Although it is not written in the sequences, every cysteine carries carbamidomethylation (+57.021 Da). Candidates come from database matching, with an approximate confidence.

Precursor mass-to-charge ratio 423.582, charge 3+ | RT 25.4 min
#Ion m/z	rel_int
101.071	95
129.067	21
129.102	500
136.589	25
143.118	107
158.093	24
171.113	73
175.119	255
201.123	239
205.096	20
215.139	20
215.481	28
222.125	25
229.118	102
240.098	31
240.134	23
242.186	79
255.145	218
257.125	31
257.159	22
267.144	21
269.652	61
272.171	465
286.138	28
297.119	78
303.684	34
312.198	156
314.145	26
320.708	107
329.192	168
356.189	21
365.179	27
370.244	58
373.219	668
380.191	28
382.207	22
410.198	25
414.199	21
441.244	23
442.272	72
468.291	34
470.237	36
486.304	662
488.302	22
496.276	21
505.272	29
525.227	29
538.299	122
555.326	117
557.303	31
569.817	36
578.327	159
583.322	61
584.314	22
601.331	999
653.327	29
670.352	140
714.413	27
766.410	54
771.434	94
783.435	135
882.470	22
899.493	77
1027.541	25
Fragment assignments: 101.071 imm(Q), 136.589 y(2)++, 143.118 internal GL-CO, 158.093 y(1)-NH3, 171.113 internal GL, 175.119 y(1), 201.123 internal LN[Deamidated]-CO, 215.139 internal IT, 229.118 internal LN[Deamidated], 242.186 b(2), 255.145 y(2)-NH3, 257.125 internal QQ, 257.159 internal KQ, 269.652 b(5)-NH3++, 272.171 y(2), 286.138 internal GLN[Deamidated], 314.145 internal QQG, 356.189 y(3)-NH3, 370.244 b(3), 373.219 y(3), 414.199 internal QGLN[Deamidated], 441.244 y(8)-H2O++, 468.291 y(4)-H2O, 486.304 y(4), 505.272 y(9)-H2O++, 538.299 b(5)-NH3, 555.326 b(5), 569.817 y(10)-NH3++, 578.327 y(10)++, 583.322 y(5)-H2O, 601.331 y(5), 714.413 y(6), 766.410 b(7)-NH3, 771.434 y(7), 783.435 b(7), 882.470 y(8)-NH3, 899.493 y(8)
Putative peptide: IKQQGLN[Deamidated]ITPR
How sure: very high, 99%
PTMs: deamidation on N7; Calculated monoisotopic mass: 1267.7248 Da; Matched intensity: 75%; Cleavages seen: 10 of 10; Residues the ladder does not order: none

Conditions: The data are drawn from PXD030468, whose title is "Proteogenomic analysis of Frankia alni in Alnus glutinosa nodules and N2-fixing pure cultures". Sample details: organism: Frankia alni; strain: ACN14a. The digestion used trypsin. MS instrument: Q Exactive HF.